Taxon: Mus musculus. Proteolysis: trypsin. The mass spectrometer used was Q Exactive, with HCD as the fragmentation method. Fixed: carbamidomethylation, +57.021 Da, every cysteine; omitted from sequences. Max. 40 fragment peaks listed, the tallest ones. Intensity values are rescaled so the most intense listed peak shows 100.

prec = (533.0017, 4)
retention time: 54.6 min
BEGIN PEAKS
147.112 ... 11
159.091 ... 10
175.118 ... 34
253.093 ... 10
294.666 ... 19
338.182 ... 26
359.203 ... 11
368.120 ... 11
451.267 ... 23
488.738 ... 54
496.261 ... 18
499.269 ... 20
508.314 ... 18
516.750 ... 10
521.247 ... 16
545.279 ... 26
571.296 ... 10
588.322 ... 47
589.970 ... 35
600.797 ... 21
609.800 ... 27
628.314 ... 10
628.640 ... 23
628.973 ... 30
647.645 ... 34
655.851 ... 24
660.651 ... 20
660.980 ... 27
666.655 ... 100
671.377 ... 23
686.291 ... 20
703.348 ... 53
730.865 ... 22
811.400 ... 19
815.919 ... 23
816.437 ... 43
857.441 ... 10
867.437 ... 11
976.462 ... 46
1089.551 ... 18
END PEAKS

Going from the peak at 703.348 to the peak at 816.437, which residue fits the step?
They sit 113.089 apart, and that matches leucine or isoleucine (L/I) (residue mass 113.084).

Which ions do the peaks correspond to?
{"175.118": "y1", "338.182": "y2", "451.267": "y3", "588.322": "y4", "294.666": "y4++", "703.348": "y5", "816.437": "y6", "976.462": "y7", "488.738": "y7++", "1089.551": "y8", "545.279": "y8++", "609.800": "y9++", "730.865": "y10++", "815.919": "y12++", "589.970": "y13+++", "628.314": "y14+++", "666.655": "y15+++", "571.296": "y4-NH3", "600.797": "y9-H2O++", "253.093": "int. DH", "368.120": "int. DDH"}

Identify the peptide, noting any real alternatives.
MDDHGLK(+114.04)EICLDHLYR
Match confidence: very strong, 99%

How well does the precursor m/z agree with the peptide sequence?
The mass error is -2.5 ppm, as the calculated m/z is 533.0030.

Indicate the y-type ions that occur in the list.
y1, y2, y3, y4, y5, y6, y7, y8, y9, y10, y12, y13, y14 and y15.

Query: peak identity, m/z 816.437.
At m/z 816.437: y6, corresponding to the last 6 residues (LDHLYR), charge 1+.